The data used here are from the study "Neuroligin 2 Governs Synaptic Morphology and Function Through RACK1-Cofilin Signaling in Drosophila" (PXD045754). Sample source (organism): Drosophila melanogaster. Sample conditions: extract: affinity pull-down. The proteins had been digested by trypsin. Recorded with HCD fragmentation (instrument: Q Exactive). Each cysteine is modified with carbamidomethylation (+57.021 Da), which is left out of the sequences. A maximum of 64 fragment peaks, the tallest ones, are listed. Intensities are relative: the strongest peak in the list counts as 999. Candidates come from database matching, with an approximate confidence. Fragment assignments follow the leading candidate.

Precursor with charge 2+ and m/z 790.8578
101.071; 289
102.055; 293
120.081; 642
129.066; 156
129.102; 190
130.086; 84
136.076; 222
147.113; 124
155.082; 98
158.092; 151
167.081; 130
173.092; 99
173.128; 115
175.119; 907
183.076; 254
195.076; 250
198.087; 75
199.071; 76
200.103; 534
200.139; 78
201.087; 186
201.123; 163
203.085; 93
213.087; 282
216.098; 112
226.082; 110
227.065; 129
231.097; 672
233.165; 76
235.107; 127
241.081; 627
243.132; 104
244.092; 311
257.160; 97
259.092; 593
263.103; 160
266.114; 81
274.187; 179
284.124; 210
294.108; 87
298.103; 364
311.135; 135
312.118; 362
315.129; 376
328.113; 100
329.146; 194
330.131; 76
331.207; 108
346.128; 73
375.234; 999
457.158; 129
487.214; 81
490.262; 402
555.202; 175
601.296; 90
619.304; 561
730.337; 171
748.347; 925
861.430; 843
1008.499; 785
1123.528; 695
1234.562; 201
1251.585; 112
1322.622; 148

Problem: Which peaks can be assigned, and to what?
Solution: {"y3": 375.234, "y6": 748.347, "y1": 175.119, "y7": 861.430, "y8": 1008.499, "y9": 1123.528, "a2": 231.097, "immonium F": 120.081, "b2-H2O": 241.081, "b2": 259.092, "y5": 619.304, "int(AQ)": 200.103, "y4": 490.262, "int(AQD)": 315.129, "b3-H2O": 312.118, "int(QD)": 244.092, "a1": 102.055, "immonium Q": 101.071, "int(EA-H2O)": 183.076, "y10-NH3": 1234.562, "int(EAQ)": 329.146, "int(EA)": 201.087, "y2": 274.187, "b5-H2O": 555.202, "y6-H2O": 730.337, "int(TV)": 201.123, "int(DF)": 263.103, "y1-NH3": 158.092, "y11": 1322.622, "int(EAQ-H2O)": 311.135, "int(DF-CO)": 235.107, "int(TV-CO)": 173.128, "int(QD-CO)": 216.098, "y10": 1251.585, "int(LE)": 243.132, "int(EA-CO)": 173.092, "y2-NH3": 257.160, "y5-H2O": 601.296, "b3": 330.131}

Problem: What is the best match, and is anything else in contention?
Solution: EEAQDFLEEDTVR (99%)

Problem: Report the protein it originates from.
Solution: Heat shock protein 83 (Gp93, Q9VAY2), residues 253 to 265; the same sequence is also encoded elsewhere (other genes: 1).

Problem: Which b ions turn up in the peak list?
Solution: b2 and b3.